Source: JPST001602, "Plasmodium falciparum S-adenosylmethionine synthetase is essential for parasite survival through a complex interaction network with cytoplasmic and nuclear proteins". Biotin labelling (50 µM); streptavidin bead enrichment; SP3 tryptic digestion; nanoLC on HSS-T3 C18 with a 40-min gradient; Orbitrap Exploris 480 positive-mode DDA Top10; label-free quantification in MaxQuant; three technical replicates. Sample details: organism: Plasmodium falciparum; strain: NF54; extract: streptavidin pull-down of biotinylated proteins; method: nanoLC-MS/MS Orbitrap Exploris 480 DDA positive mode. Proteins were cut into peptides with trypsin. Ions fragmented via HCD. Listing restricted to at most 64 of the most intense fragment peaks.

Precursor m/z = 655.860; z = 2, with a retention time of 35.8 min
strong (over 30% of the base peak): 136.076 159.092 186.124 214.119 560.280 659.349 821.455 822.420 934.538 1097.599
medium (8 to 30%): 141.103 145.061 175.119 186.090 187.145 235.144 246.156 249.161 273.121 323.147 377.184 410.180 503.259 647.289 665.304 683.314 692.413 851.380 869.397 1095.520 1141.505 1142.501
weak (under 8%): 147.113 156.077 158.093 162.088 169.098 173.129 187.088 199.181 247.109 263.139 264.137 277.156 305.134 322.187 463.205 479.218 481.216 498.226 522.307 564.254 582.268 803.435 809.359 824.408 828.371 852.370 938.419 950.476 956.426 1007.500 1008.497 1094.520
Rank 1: NVYIEGITVFR
Confidence: secure
Mods: none | Elemental formula: C61H95N15O17 | Share of listed intensity explained: 44% | Backbone bonds with an ion: 7 of 10 | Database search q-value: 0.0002 | Measured neutral mass: 1309.705 Da | Order not shown by the fragments: N1-V2, G6-I7, T8-V9
Explained peaks:
136.076	imm. Y
158.093	y1-NH3
175.119	y1
186.124	a2
214.119	b2
235.144	int VY-CO
249.161	int YI-CO
263.139	int VY
277.156	int YI
322.187	y2
377.184	b3
522.307	y4
692.413	y6
803.435	y7-H2O
821.455	y7
934.538	y8
1097.599	y9
Probable co-eluting peptide: NAHSATTWSGQYVGGAEAR/3 at m/z 654.98, with y2 246.156, b3 323.147, b4 410.180, b5 481.216, y5 503.259, y6 560.280, b6 582.268, y7 659.349, b7 683.314, b8 869.397, y9 950.476, b9 956.426, y10 1007.500, y11 1094.520, b11 1141.505